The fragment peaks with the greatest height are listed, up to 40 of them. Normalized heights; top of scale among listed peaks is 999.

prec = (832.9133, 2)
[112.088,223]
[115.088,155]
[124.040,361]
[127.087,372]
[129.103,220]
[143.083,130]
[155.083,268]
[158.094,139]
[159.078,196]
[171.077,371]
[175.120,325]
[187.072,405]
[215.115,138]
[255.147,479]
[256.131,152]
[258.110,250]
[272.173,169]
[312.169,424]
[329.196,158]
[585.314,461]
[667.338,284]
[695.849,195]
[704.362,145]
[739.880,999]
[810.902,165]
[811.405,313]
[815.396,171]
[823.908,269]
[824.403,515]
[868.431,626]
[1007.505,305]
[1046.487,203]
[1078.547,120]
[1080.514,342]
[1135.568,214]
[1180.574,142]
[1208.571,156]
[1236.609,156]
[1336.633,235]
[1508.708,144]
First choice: GEAGPTGARGPEGAQGPR 99%
Monoisotopic mass: 1663.8026 Da
Precursor mass error: +5.6 ppm
Bond coverage: 9 of 17
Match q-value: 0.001
Source protein: Collagen alpha-1(II) chain (COL2A1, P02458)
Organism: Homo sapiens
Measured neutral mass: 1663.812 Da
Peak labels: 739.88 (y16^2), 868.43 (y9), 824.40 (prec-17^2), 255.15 (y2-17), 585.31 (y6), 312.17 (y3-17), 187.07 (b2), 127.09 (int(GP-28)), 1080.51 (b12), 175.12 (y1), 811.41 (y8), 1007.51 (y10-17), 667.34 (y14-17^2), 823.91 (prec-18^2), 155.08 (int(GP)), 258.11 (b3), 1336.63 (b15), 112.09 (Imm-R-17), 1135.57 (y12-17), 159.08 (a2), 695.85 (y15-17^2), 272.17 (y2), 329.20 (y3), 1208.57 (b14), 1236.61 (y13-17), 256.13 (int(GPT)), 704.36 (y15^2), 1180.57 (a14), 158.09 (y1-17), 1078.55 (y11-17)

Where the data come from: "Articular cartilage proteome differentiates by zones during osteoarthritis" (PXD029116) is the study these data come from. Species: Homo sapiens. Sample conditions: material: articular cartilage; extract: superficial zone. Peptides were generated by digestion with trypsin. What were the spectra measured on? Q Exactive.